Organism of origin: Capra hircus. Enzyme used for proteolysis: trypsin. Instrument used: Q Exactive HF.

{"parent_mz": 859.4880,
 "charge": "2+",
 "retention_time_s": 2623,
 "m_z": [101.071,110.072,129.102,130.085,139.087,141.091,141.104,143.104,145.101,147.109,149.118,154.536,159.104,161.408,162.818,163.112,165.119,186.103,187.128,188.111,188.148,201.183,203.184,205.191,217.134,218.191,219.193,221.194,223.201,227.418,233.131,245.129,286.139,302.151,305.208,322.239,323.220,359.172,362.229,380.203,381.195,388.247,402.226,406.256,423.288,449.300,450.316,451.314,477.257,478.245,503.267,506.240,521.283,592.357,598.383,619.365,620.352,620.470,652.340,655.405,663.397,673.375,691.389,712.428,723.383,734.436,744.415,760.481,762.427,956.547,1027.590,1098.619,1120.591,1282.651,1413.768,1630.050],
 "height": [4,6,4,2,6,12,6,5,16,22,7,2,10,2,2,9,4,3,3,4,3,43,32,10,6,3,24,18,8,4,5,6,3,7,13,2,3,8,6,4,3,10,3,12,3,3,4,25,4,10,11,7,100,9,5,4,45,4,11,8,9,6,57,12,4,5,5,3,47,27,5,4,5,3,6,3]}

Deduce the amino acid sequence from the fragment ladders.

The neutral mass is 1716.961 Da for the 2+ precursor at m/z 859.4880.

y ladder as read from the C-terminus, with water plus a proton (19.018) as the base:
y1 451.314: +432.296 = K(+304.21)
y2 598.383: +147.069 = F
y3 655.405: +57.022 = G
y4 712.428: +57.023 = G
y6 956.547: +244.119 = possibly F + P, or L/I + M (order not shown)
y7 1027.590: +71.043 = A
y8 1098.619: +71.029 = A
Remainder from the last y ion to MH+: 619.35 = a gap, not read here

From a start of one proton (1.007), the b ions read from the N-terminal end:
b1 406.256: +405.249 = T with the terminal +304.21
b2 521.283: +115.027 = D
b3 620.352: +99.069 = V
b4 691.389: +71.037 = A
b5 762.427: +71.038 = A
b 1120.591: +358.164 = a gap, not read here
(MH+ - H2O) less the final b ion: 579.37 = possibly F + K(+304.21) (order not shown)

From these steps alone: (+304.21)-TDVAA<gap 244.119>GGFK(+304.21).

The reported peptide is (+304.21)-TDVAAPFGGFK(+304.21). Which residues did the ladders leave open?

The gap of 244.119 is PF, calculated 244.121.
Its calculated mass is 1716.966 Da, and the precursor gives 1716.961.

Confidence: 99%
Peak annotations:
m/z 451.314: y1+
m/z 598.383: y2+
m/z 655.405: y3+
m/z 712.428: y4+
m/z 956.547: y6+
m/z 1027.590: y7+
m/z 1098.619: y8+
m/z 406.256: b1+
m/z 521.283: b2+
m/z 620.352: b3+
m/z 691.389: b4+
m/z 762.427: b5+
m/z 1120.591: b9+
m/z 673.375: b4-H2O+
m/z 744.415: b5-H2O+
m/z 592.357: a3+
m/z 663.397: a4+
m/z 734.436: a5+
m/z 217.134: internal PF-CO
m/z 245.129: internal PF
m/z 286.139: internal DVA
m/z 302.151: internal PFG
m/z 359.172: internal PFGG
m/z 506.240: internal PFGGF
m/z 305.208: intact tag